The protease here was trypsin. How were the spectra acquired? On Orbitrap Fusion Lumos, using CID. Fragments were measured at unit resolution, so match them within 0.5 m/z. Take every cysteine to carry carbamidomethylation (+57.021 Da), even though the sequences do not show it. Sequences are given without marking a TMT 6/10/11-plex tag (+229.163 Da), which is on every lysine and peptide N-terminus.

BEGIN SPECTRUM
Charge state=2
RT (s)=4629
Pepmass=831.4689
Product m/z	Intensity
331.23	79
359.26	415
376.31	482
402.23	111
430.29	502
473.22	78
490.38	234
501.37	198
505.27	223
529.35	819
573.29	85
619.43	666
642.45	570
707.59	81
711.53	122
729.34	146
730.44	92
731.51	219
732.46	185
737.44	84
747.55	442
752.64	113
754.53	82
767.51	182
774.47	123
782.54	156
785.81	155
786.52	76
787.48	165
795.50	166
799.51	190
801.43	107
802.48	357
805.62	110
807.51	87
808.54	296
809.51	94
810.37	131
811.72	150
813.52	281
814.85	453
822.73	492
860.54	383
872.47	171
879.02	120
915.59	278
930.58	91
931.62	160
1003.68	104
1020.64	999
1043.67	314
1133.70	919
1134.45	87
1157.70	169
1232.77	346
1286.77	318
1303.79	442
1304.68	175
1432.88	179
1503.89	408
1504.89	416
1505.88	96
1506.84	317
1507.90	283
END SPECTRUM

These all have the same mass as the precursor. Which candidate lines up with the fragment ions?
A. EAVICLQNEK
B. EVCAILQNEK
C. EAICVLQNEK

A (EAVICLQNEK).

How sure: secure
Matched peaks:
- 376.31: y(1)
- 505.27: y(2)
- 619.43: y(3)
- 747.55: y(4)
- 860.54: y(5)
- 1020.64: y(6)
- 1133.70: y(7)
- 1232.77: y(8)
- 1303.79: y(9)
- 359.26: b(1)
- 430.29: b(2)
- 529.35: b(3)
- 642.45: b(4)
- 802.48: b(5)
- 915.59: b(6)
- 1043.67: b(7)
- 1157.70: b(8)
- 1286.77: b(9)
- 331.23: a(1)
- 402.23: a(2)
- 501.37: a(3)
- 774.47: a(5)
- 822.73: parent-18(2+)
- 1304.68: y(9) 13C